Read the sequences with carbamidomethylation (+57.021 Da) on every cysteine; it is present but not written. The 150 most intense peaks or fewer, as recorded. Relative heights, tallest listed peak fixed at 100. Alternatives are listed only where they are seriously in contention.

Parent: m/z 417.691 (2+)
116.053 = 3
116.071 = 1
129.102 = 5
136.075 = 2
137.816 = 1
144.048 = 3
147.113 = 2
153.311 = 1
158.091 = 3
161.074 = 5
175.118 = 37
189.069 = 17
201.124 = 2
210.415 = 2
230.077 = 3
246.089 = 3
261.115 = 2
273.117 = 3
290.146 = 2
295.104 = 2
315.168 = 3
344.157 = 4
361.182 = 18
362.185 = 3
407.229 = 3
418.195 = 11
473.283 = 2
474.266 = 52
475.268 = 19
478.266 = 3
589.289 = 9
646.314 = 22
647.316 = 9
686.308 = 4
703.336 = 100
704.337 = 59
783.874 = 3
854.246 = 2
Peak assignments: 158.09 (y1-NH3), 161.07 (a2), 175.12 (y1), 189.07 (b2), 230.08 (GGD internal), 246.09 (b3), 273.12 (y2-NH3), 290.15 (y2), 344.16 (y3-NH3), 361.18 (y3), 362.19 (y3 isotope), 474.27 (y4), 475.27 (y4 isotope), 589.29 (y5), 646.31 (y6), 647.32 (y6 isotope), 686.31 (y7-NH3), 703.34 (y7), 704.34 (y7 isotope)
Candidate peptides:
1. MGGDIAN[Deamidated]R (99%)
Modifications: deamidation on N7
Formula: C32H55N11O13S
Intensity explained: 87%
Bonds covered: 7 of 7
Neutral mass: 833.367 Da
Stretches of unproven order: none

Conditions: The sample originates from Homo sapiens. Proteins were proteolysed with trypsin. Fragmentation | HCD.